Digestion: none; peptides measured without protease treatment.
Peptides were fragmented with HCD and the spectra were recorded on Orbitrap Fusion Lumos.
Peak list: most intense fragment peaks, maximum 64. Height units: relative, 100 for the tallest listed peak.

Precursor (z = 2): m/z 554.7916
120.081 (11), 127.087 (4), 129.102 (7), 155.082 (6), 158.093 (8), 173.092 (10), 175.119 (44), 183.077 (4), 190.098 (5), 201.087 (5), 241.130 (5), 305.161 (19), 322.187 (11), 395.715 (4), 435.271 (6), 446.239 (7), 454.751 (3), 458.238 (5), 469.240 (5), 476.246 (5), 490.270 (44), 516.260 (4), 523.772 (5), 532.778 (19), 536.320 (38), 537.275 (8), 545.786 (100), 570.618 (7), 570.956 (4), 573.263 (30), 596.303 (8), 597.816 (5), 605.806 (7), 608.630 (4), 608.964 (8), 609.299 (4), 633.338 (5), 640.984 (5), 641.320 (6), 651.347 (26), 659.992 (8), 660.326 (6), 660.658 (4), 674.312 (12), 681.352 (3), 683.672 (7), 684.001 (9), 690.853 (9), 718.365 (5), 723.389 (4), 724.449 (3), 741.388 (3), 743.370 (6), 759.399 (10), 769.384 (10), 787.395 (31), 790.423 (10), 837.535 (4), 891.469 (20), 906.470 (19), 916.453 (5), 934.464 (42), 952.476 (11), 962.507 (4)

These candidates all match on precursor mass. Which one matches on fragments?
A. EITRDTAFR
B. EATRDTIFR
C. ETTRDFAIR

It's B: EATRDTIFR. Matched fragment ions of the b and y series: 6 for A, 13 for B and 3 for C.

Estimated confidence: 99%
Annotated peaks: F immonium (120.081), y1-NH3+ (158.093), a2+ (173.092), y1+ (175.119), b2-H2O+ (183.077), b2+ (201.087), y2-NH3+ (305.161), y2+ (322.187), y6-NH3++ (395.715), y3+ (435.271), y7-NH3++ (446.239), y7++ (454.751), b4+ (458.238), y8++ (490.270), y4+ (536.320), p-H2O++ (545.786), b5+ (573.263), y5-H2O+ (633.338), y5+ (651.347), b6+ (674.312), a7+ (759.399), b7-H2O+ (769.384), b7+ (787.395), y6-NH3+ (790.423), y7-NH3+ (891.469), a8+ (906.470), b8-H2O+ (916.453), b8+ (934.464), y8-NH3+ (962.507)